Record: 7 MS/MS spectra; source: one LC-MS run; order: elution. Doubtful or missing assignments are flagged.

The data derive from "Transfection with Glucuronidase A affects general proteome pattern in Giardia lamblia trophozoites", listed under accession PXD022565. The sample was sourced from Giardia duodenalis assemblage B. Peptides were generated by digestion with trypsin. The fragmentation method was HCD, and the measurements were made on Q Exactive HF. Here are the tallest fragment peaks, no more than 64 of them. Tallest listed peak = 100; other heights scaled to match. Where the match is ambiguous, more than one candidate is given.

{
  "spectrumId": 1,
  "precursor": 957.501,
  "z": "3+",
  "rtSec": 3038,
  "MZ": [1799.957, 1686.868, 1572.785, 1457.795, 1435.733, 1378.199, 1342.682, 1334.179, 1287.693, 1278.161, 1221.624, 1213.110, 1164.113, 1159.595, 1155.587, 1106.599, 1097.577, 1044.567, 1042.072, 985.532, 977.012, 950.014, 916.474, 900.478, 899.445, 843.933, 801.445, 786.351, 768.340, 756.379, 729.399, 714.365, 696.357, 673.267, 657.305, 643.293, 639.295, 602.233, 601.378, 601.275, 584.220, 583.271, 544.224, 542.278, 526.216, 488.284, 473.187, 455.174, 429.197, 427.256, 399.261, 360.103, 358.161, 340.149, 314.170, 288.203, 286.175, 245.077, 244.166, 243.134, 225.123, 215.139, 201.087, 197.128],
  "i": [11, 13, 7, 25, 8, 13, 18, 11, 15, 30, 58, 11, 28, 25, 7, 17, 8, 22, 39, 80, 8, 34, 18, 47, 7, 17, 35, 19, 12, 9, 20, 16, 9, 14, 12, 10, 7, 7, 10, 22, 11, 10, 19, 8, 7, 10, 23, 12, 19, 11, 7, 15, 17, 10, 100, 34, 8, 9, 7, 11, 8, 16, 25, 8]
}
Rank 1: IAELDDEIAVLNDGLKDKDAEIAELR as its M+2 isotope
Confidence: 0.99
Modified residues: none
Calculated monoisotopic mass: 2867.4764 Da
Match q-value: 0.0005
Neutral mass: 2869.481 Da (M+2 peak)
Assignments:
* 201.09 = internal AE
* 215.14 = internal EL-28
* 225.12 = internal EL-18
* 243.13 = internal EL
* 245.08 = internal DE
* 286.18 = a3
* 288.20 = y2
* 314.17 = b3
* 340.15 = internal ELD-18
* 358.16 = internal ELD
* 360.10 = internal DDE
* 399.26 = a4
* 427.26 = b4
* 429.20 = internal AELD
* 473.19 = internal ELDD
* 488.28 = y4
* 542.28 = b5
* 639.30 = b6-18
* 657.31 = b6
* 729.40 = y13^2+
* 768.34 = b7-18
* 786.35 = b7
* 801.45 = y7
* 843.93 = y15^2+
* 899.45 = b8
* 900.48 = y16^2+
* 916.47 = y8
* 950.01 = y17^2+
* 977.01 = b18^2+
* 985.53 = y18^2+
* 1042.07 = y19^2+
* 1044.57 = y9
* 1097.58 = y20-18^2+
* 1106.60 = y20^2+
* 1155.59 = y21-17^2+
* 1159.60 = y10
* 1164.11 = y21^2+
* 1213.11 = y22-17^2+
* 1221.62 = y22^2+
* 1278.16 = y23^2+
* 1287.69 = y11
* 1334.18 = y24-17^2+
* 1342.68 = y24^2+
* 1378.20 = y25^2+
* 1457.80 = y13
* 1686.87 = y15
* 1799.96 = y16

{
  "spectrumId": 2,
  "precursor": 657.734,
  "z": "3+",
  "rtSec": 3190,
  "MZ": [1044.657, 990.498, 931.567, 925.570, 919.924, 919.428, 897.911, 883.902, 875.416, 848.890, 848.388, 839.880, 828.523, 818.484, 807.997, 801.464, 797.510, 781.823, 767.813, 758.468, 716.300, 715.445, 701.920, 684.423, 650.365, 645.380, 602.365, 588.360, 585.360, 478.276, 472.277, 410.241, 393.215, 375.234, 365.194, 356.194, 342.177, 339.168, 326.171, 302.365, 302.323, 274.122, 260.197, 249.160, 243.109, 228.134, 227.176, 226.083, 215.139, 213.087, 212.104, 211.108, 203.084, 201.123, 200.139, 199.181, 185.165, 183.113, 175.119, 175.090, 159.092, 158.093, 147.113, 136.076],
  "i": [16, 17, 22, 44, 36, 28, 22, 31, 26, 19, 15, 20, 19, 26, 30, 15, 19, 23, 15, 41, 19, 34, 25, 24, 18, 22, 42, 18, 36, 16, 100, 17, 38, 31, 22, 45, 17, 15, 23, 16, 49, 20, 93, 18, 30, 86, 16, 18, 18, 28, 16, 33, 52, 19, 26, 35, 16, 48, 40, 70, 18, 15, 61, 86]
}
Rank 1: LNQVLINHIQIVLPDLK as its M+1 isotope
Confidence: 0.99
Modified residues: none
Calculated monoisotopic mass: 1969.1724 Da
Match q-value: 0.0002
Protein's organism: Giardia duodenalis
Neutral mass: 1970.180 Da (M+1 peak)
Assignments:
* 147.11 = y1
* 200.14 = a2
* 211.11 = b2-17
* 228.13 = b2
* 260.20 = y2
* 326.17 = internal LPD
* 339.17 = b3-17
* 342.18 = internal NQV
* 356.19 = b3
* 365.19 = internal INH
* 472.28 = y4
* 478.28 = internal LINH
* 585.36 = y5
* 588.36 = y10^2+
* 645.38 = y11^2+
* 684.42 = y6
* 701.92 = y12^2+
* 758.47 = y13^2+
* 797.51 = y7
* 808.00 = y14^2+
* 925.57 = y8

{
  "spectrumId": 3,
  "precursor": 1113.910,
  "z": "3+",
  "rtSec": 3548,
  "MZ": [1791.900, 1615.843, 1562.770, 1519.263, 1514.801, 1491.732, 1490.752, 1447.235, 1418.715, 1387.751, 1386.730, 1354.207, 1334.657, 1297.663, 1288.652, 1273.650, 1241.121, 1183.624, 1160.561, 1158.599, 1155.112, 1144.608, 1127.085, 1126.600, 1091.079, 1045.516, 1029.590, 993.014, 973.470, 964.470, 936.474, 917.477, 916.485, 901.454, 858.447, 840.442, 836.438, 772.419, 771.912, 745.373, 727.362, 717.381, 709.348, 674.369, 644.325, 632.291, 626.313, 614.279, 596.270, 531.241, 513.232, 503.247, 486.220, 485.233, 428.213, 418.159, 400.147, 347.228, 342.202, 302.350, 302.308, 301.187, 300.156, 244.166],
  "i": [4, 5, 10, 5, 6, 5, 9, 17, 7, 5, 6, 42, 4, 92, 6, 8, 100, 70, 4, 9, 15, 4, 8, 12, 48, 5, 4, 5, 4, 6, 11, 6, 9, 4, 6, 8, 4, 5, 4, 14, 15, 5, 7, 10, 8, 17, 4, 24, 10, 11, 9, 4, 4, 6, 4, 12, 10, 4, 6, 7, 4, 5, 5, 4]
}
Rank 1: TLSGSGEIIDGGAPVLAEEIRDIEGSSLNPVSR as its M+1 isotope
Confidence: 0.99
Modified residues: none
Calculated monoisotopic mass: 3337.7001 Da
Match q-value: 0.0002
Neutral mass: 3338.708 Da (M+1 peak)
Assignments:
* 300.16 = internal GEI
* 342.20 = internal IID
* 428.21 = b5-18
* 485.23 = b6-18
* 503.25 = b6
* 614.28 = b7-18
* 632.29 = b7
* 727.36 = b8-18
* 745.37 = b8
* 771.91 = y14^2+
* 772.42 = y7
* 836.44 = y15^2+
* 840.44 = b9-18
* 858.45 = b9
* 916.49 = y9
* 936.47 = y17^2+
* 973.47 = b10
* 993.01 = y18^2+
* 1045.52 = y10
* 1091.08 = y20^2+
* 1126.60 = y21^2+
* 1155.11 = y22^2+
* 1158.60 = y11
* 1183.62 = y23^2+
* 1241.12 = y24^2+
* 1273.65 = y12
* 1288.65 = y25-18^2+
* 1297.66 = y25^2+
* 1354.21 = y26^2+
* 1418.72 = y27^2+
* 1447.24 = y28^2+
* 1490.75 = y29^2+
* 1519.26 = y30^2+
* 1562.77 = y31^2+

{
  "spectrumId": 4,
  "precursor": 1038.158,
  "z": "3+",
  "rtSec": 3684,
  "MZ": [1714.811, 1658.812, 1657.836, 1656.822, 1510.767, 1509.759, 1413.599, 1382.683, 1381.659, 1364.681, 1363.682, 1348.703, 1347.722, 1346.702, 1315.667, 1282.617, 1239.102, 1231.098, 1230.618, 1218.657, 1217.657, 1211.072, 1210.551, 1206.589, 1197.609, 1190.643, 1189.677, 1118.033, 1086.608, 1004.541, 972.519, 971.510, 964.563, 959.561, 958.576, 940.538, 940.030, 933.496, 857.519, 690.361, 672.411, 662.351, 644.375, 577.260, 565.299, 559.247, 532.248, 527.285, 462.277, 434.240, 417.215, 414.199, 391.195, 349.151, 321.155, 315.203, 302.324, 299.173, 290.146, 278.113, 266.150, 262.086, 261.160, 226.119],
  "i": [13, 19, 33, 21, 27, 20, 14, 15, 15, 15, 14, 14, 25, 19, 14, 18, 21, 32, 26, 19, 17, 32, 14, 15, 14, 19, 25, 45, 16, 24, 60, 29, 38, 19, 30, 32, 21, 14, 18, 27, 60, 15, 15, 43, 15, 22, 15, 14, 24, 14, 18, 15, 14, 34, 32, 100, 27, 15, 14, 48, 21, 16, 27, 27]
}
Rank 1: YGGALDIWSC(cam)GC(cam)IFYEC(cam)VTGKPLFPAK as its M+3 isotope
Confidence: 0.99
Modified residues: carbamidomethylation on C10, carbamidomethylation on C12 and carbamidomethylation on C17
Calculated monoisotopic mass: 3108.4548 Da
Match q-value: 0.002
Protein's organism: Giardia duodenalis
Neutral mass: 3111.452 Da (M+3 peak)
Assignments:
* 278.11 = b3
* 299.17 = internal GGAL
* 315.20 = y3
* 321.16 = a4
* 349.15 = b4
* 462.28 = y4
* 559.25 = b6-18
* 577.26 = b6
* 672.41 = y6
* 857.52 = y8
* 958.58 = y9
* 1210.55 = y20^2+
* 1217.66 = y11
* 1218.66 = y11 isotope
* 1346.70 = y12
* 1509.76 = y13
* 1510.77 = y13 isotope
* 1656.82 = y14
* 1657.84 = y14 isotope

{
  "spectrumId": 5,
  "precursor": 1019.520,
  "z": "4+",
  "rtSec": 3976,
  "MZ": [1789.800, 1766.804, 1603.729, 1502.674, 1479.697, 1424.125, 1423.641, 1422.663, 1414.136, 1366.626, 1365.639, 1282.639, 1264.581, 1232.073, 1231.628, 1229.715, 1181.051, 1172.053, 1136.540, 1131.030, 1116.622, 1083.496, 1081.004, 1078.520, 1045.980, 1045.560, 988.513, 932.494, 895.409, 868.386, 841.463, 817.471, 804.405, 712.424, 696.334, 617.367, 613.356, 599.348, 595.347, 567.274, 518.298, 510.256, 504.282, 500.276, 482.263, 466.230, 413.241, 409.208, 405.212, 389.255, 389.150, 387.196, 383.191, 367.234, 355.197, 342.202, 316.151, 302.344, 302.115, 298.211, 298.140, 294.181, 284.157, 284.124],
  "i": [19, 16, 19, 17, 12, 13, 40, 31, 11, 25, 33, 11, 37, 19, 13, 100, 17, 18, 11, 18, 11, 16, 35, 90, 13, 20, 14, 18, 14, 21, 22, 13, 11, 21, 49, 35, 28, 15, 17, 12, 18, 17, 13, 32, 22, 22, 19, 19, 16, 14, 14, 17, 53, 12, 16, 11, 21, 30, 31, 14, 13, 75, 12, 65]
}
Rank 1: AILDSLVEFKIPGEVTTVANSVWTHTGEPLGDWTDFK as its M+2 isotope
Confidence: 0.70
Could also be: AILDSLVEFKIPGEVTTVAN(deam)SVWTHTGEPLGDWTDFK as its M+1 isotope (0.25)
Neutral mass: 4074.051 Da (M+2 peak)
Assignments (first sequence):
* 284.12 = internal PGE
* 294.18 = y2
* 298.14 = internal LDS-18
* 298.21 = b3
* 302.12 = internal DW
* 316.15 = internal LDS
* 342.20 = internal ILD
* 383.19 = internal PGEV
* 389.26 = internal FKI
* 405.21 = internal EFK
* 409.21 = y3
* 413.24 = b4
* 482.26 = b5-18
* 500.28 = b5
* 504.28 = internal VEFK
* 510.26 = y4
* 518.30 = internal EFKI
* 595.35 = b6-18
* 613.36 = b6
* 696.33 = y5
* 712.42 = b7
* 841.46 = b8
* 868.39 = y7
* 895.41 = y15^2+
* 1078.52 = y9
* 1081.00 = y19^2+
* 1116.62 = b10
* 1172.05 = y21-18^2+
* 1181.05 = y21^2+
* 1229.72 = b11
* 1264.58 = y11
* 1365.64 = y12
* 1414.14 = y26-17^2+
* 1422.66 = y26^2+
* 1502.67 = y13
* 1603.73 = y14
* 1789.80 = y15

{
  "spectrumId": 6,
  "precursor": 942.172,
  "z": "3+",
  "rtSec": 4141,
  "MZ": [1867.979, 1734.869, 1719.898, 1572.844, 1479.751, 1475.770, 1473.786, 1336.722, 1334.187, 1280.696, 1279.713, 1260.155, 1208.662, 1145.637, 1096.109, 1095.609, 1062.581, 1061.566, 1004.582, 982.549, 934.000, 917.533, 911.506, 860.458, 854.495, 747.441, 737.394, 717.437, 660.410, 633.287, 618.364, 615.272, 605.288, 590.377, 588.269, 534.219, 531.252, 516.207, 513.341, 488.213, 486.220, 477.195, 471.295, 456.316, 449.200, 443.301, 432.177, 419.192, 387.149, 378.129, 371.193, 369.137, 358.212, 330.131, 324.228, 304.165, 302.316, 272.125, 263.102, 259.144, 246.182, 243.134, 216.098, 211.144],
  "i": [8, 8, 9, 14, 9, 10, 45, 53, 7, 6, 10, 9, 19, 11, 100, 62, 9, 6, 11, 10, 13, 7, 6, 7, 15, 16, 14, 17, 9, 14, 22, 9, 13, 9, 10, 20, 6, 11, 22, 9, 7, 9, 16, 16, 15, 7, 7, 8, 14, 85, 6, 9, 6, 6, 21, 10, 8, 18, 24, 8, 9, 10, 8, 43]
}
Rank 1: GVFDDVPLIFFVHGAGFSGLSFGPLVK as its M+2 isotope
Confidence: 0.99
Modified residues: none
Calculated monoisotopic mass: 2821.4843 Da
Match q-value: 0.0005
Neutral mass: 2823.494 Da (M+2 peak)
Assignments:
* 211.14 = internal PL
* 246.18 = y2
* 263.10 = internal FD
* 304.17 = b3
* 324.23 = internal PLI
* 330.13 = internal DDV
* 378.13 = internal FDD
* 419.19 = b4
* 456.32 = y4
* 471.30 = internal PLIF
* 477.20 = internal VFDD
* 513.34 = y5
* 516.21 = b5-18
* 534.22 = b5
* 605.29 = a6
* 615.27 = b6-18
* 618.36 = internal PLIFF
* 633.29 = b6
* 660.41 = y6
* 717.44 = internal PLIFFV
* 737.39 = y15^2+
* 747.44 = y7
* 860.46 = y17^2+
* 917.53 = y9
* 934.00 = y18^2+
* 1004.58 = y10
* 1095.61 = y21^2+
* 1096.11 = y21^2+ isotope
* 1208.66 = y12
* 1260.16 = y24^2+
* 1279.71 = y13
* 1336.72 = y14
* 1473.79 = y15
* 1572.84 = y16
* 1719.90 = y17

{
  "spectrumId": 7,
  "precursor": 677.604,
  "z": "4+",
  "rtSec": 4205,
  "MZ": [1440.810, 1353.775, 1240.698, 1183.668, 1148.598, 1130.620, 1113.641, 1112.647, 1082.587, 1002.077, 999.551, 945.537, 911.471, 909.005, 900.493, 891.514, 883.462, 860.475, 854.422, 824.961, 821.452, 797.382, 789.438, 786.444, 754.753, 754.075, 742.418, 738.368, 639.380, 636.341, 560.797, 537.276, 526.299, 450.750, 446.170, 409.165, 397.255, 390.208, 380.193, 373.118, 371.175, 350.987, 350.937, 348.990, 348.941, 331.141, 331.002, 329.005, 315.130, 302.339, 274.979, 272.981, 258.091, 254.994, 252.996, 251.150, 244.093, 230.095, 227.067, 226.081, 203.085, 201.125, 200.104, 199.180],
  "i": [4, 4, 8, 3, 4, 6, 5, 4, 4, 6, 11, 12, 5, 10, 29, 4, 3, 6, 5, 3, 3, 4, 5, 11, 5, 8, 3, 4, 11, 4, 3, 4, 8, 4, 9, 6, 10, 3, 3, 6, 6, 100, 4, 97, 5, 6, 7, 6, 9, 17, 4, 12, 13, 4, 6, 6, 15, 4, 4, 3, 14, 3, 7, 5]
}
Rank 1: MAQDPC(cam)IAVAAHSLGALVNFLEHLK as its M+2 isotope
Confidence: 0.99
Modified residues: carbamidomethylation on C6
Calculated monoisotopic mass: 2704.3829 Da
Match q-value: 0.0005
Neutral mass: 2706.387 Da (M+2 peak)
Assignments:
* 203.09 = b2
* 315.13 = internal AQD
* 331.14 = b3
* 371.18 = internal PC(cam)I
* 373.12 = internal DPC(cam)
* 380.19 = internal LEH
* 397.26 = y3
* 446.17 = b4
* 450.75 = y7^2+
* 526.30 = y4
* 639.38 = y5
* 754.08 = y21^3+
* 786.44 = y6
* 789.44 = y14^2+
* 797.38 = b16^2+
* 824.96 = y15^2+
* 860.48 = y16^2+
* 883.46 = y7-17
* 900.49 = y7
* 945.54 = y18^2+
* 999.55 = y8
* 1002.08 = y19^2+
* 1112.65 = y9
* 1113.64 = y9 isotope
* 1130.62 = y21^2+
* 1183.67 = y10
* 1240.70 = y11
* 1353.78 = y12
* 1440.81 = y13